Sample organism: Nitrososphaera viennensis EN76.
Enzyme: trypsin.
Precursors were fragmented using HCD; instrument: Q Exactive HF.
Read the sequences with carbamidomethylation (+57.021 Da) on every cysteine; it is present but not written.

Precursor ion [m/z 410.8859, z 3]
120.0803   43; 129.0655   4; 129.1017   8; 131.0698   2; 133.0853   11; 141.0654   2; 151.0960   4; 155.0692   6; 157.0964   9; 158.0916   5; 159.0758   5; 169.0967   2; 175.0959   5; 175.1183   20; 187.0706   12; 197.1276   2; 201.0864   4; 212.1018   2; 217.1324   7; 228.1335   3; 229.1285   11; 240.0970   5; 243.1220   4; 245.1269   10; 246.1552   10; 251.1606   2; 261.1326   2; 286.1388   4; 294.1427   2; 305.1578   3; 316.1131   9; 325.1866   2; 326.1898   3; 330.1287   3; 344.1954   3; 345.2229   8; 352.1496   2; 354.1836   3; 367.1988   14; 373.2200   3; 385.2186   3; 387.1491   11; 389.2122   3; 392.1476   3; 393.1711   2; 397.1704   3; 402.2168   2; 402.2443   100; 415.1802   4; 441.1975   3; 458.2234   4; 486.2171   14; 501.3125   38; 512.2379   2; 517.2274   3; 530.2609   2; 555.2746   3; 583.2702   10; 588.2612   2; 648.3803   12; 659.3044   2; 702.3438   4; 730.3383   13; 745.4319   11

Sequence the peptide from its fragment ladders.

The precursor ion (m/z 410.8859, charge 3+) has a neutral mass of 1229.636 Da.

From the C-terminus, the y series, with water plus one proton (19.018) as its origin:
y1 175.1183: +156.1005 = R
y2 246.1552: +71.0369 = A
y3 345.2229: +99.0677 = V
y4 402.2443: +57.0214 = G
y5 501.3125: +99.0682 = V
y6 648.3803: +147.0678 = F
y7 745.4319: +97.0516 = P
The whole peptide (MH+) lies 485.21 above the last y ion, matching a gap of unknown composition

Stepping through the b ions from the N-terminus, beginning from a proton (1.007):
b 157.0964: +156.0891 = a gap, perhaps R, or G + V
b 286.1388: +129.0424 = E
b 415.1802: +129.0414 = E
b 486.2171: +71.0369 = A
b 583.2702: +97.0531 = P
b 730.3383: +147.0681 = F

That gives [156.0891]EEAPFVGVAR; these steps do not settle the rest.

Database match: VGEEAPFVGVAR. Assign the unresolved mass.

156.0891: VG, 156.090 by calculation
Whole peptide: calculated 1229.640 Da, measured 1229.636.

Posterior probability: 99%
Peak identities: {"y4": 402.2443, "F immonium": 120.0803, "y5": 501.3125, "y1": 175.1183, "b5": 486.2171, "b7": 730.3383, "internal GE": 187.0706, "y6": 648.3803, "y7": 745.4319, "y2-NH3": 229.1285, "internal GEEA": 387.1491, "y2": 246.1552, "internal PF": 245.1269, "b6": 583.2702, "b2": 157.0964, "internal GEE": 316.1131, "y3": 345.2229, "a2": 129.1017, "internal PF-CO": 217.1324, "y1-NH3": 158.0916, "internal GE-CO": 159.0758, "b4": 415.1802, "b3": 286.1388, "a5": 458.2234, "internal EA": 201.0864, "a7": 702.3438, "y4-NH3": 385.2186, "y7^2": 373.2200, "internal EEA": 330.1287, "b4-H2O": 397.1704, "internal GVA": 228.1335, "a6": 555.2746, "internal PFV": 344.1954, "y5^2": 251.1606, "internal AP": 169.0967}